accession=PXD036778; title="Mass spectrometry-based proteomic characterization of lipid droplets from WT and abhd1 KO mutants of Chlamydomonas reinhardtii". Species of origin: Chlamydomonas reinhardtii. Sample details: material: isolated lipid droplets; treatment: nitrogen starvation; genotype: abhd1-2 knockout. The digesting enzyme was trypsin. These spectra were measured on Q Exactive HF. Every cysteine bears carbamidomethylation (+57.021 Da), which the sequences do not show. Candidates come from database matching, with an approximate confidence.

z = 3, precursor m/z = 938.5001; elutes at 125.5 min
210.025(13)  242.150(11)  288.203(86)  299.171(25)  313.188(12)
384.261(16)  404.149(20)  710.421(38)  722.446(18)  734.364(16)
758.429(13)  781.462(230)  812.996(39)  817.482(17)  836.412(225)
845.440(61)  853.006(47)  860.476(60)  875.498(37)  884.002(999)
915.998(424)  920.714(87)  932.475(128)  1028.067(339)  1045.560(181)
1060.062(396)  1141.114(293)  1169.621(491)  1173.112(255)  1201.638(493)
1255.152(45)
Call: AAVGLGPEPGM(ox)VPERVVLEDAPLPDIR
Reliability: fairly confident, 90%
Calculated mass: 2812.4793 Da | Precursor mass error: -0.3 ppm | Intensity explained: 53% | Bonds covered: 8 of 26 | Protein match: Guanylate kinase 1 (CHLRE_09g394102v5, A0A2K3DEF1) | Position in protein: 228-254 | Order not shown by the fragments: A1-V3, P7-E8, P9-D20, P22-D25, I26-R27
What each peak is: 242.15 b(3), 288.20 y(2), 299.17 b(4), 710.42 y(6), 781.46 y(7), 1028.07 y(19)-CH4SO++, 1060.06 y(19)++, 1141.11 y(21)-CH4SO++, 1169.62 y(22)-CH4SO++, 1173.11 y(21)++, 1201.64 y(22)++, 1255.15 b(25)-NH3++